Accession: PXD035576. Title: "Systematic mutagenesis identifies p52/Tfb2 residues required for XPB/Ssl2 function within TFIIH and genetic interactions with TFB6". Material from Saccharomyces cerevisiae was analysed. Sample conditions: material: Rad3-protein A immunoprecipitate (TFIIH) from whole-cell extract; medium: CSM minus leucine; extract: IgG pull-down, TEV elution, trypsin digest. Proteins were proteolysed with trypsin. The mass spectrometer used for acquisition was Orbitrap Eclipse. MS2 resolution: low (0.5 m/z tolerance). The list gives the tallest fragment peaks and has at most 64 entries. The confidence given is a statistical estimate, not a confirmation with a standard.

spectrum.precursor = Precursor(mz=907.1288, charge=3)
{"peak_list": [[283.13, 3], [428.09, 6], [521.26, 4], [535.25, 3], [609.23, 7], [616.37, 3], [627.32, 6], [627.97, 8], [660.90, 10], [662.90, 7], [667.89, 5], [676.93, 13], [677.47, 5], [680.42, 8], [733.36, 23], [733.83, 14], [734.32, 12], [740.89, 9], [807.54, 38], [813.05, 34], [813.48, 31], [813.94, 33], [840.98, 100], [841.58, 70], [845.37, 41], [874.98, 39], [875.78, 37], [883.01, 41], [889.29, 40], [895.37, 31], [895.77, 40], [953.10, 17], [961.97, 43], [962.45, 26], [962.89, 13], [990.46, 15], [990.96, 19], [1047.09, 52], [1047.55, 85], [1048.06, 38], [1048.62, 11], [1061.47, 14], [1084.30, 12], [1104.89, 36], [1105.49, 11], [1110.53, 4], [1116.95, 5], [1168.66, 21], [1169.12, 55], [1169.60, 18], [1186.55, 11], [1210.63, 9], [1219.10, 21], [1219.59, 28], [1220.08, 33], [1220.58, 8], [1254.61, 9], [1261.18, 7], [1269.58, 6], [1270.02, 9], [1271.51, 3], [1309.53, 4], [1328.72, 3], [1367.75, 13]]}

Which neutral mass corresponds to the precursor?
Mass (neutral) 2718.365 Da, computed as (m/z − 1.00728) × 3.

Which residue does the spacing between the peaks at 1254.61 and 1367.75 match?
Subtraction gives 113.14, which matches the residue mass of leucine or isoleucine (L/I) (113.08).

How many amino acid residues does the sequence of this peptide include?
Peptide length = 25 residues.

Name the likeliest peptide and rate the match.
{"FRAPEALFHPSVLGLESAGIDQTTY": "near certain, 99%"}

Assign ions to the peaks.
283.13 → y2
1084.30 → y10
1254.61 → y12
1367.75 → y13
535.25 → b9++
676.93 → b12++
733.36 → b13++
883.01 → b16++
961.97 → b18++
990.96 → b19++
660.90 → b19+++
1047.55 → b20++
1104.89 → b21++
1168.66 → b22++
1219.59 → b23++
813.48 → b23+++
1270.02 → b24++
609.23 → y5-H2O
667.89 → b12-H2O++
953.10 → b18-H2O++

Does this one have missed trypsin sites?
The chain stayed uncut after R2, which makes 1.

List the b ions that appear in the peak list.
b9, b12, b13, b16, b18, b19, b20, b21, b22, b23 and b24.

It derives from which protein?
Actin (ACT1, P60010), residues 255 to 279.